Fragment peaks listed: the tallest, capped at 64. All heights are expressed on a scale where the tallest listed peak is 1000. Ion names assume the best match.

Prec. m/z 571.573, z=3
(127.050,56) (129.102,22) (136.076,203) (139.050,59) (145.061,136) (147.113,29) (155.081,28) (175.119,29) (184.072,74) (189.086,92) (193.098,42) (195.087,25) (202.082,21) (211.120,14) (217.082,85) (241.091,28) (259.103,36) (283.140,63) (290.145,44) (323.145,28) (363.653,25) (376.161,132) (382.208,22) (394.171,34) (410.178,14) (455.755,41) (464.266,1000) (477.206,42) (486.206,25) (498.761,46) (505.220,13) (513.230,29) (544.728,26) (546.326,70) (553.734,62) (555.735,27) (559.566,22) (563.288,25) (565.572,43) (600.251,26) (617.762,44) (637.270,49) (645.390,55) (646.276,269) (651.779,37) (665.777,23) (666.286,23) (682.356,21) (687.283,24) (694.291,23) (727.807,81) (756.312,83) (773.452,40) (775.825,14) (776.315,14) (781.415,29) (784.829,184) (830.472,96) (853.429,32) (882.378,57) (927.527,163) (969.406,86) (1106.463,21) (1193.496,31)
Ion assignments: 376.161 (y3 +HGY) | 477.206 (y4 +T) | 882.378 (y8) | 969.406 (y9 +S) | 1106.463 (y10 +H) | 553.734 (y10^2+) | 617.762 (y12^2+ +GA) | 646.276 (y13^2+ +G) | 727.807 (y14^2+ +Y) | 756.312 (y15^2+ +G) | 784.829 (y16^2+ +G) | 145.061 (b2 +GS) | 202.082 (b3 +G) | 259.103 (b4 +G) | 544.728 (y10-H2O^2+) | 637.270 (y13-H2O^2+) | 775.825 (y16-H2O^2+) | 776.315 (y16-NH3^2+) | 127.050 (b2-H2O) | 184.072 (b3-H2O) | 241.091 (b4-H2O) | 363.653 (b9-H2O^2+) | 565.572 (precursor-H2O^3+) | 195.087 (internal HG) | 323.145 (internal GGAH) | 136.076 (immonium Y)
Proposed peptide: GSGGYGGAHSGGYQTHGY (near certain, 99%)
Explained intensity: 42%
Taxon: Psylliodes chrysocephalus
Neutral mass: 1711.697 Da
Order not fixed by the main ion series: G1-S2, G7-A8, G11-Q14, H16-Y18

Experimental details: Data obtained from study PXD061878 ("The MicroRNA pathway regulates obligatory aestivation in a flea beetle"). Sample origin: Psylliodes chrysocephalus. Sample conditions: material: whole body, adult females (pool of 4). Digest: trypsin. The measurements used Q Exactive as the mass spectrometer and HCD for fragmentation.